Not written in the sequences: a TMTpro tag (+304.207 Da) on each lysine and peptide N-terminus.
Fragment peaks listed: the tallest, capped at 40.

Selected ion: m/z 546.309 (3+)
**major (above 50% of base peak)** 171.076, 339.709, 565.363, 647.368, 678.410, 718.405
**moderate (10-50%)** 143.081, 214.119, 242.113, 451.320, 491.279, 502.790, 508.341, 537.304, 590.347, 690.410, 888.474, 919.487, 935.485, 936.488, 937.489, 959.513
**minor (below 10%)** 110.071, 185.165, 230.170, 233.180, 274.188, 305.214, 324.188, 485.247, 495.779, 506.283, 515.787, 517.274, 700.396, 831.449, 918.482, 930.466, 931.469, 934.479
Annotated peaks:
y1: 451.320
y2: 508.341
y3: 565.363
y4: 678.410
y4(2+): 339.709
y8(2+): 495.779
b2: 491.279
b3: 590.347
b4: 647.368
b5: 718.405
b6: 831.449
b7: 888.474
b8: 959.513
b5-H2O: 700.396
a5: 690.410
P[+15.9949]G-CO internal: 143.081
P[+15.9949]G internal: 171.076
GAP[+15.9949] internal: 242.113
tag ion: 305.214
Call: GEVGAP[+15.9949]GAP[+15.9949]GGK
Confidence: good
Alternatives: none found
Calculated mass: 1635.9077 Da
Protein match: Collagen alpha-1(III) chain (Col3a1, P08121)
Protein's organism: Mus musculus
Observed mass: 1635.905 Da

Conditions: The sample was obtained from Mus musculus. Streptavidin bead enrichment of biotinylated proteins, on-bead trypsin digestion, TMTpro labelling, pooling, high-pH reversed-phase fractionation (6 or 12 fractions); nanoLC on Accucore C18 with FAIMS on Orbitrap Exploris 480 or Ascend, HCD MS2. Conditions of this sample: extract: streptavidin-enriched biotinylated proteins; fraction: fraction 4. Peptides were produced with trypsin as the protease. Precursor fragmentation: HCD.